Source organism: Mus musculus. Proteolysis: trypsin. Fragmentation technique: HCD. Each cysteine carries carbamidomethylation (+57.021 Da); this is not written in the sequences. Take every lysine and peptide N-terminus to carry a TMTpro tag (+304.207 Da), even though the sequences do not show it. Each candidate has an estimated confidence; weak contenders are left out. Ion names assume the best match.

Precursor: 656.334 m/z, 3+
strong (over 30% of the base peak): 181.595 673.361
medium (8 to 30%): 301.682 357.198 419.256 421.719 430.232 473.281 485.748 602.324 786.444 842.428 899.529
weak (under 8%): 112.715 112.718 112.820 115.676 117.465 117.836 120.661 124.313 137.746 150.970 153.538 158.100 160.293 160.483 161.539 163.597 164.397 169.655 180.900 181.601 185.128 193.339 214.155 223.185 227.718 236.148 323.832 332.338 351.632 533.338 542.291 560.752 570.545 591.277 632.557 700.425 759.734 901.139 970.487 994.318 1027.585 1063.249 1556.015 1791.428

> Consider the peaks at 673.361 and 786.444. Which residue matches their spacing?
The residue mass of leucine or isoleucine (L/I) is 113.084, which matches the gap of 113.083.

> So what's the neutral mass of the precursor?
First m/z − 1.00728, then × 3: 1965.980 Da.

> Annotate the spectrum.
473.281 → y4
602.324 → y5 +E
673.361 → y6 +A
786.444 → y7 +I
899.529 → y8 +L
1027.585 → y9 +Q
419.256 → b1 +N
842.428 → b5-H3PO4
970.487 → b6-H3PO4

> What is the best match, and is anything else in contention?
NPS[Phospho]QEQLIAELQGR
P(correct): 0.99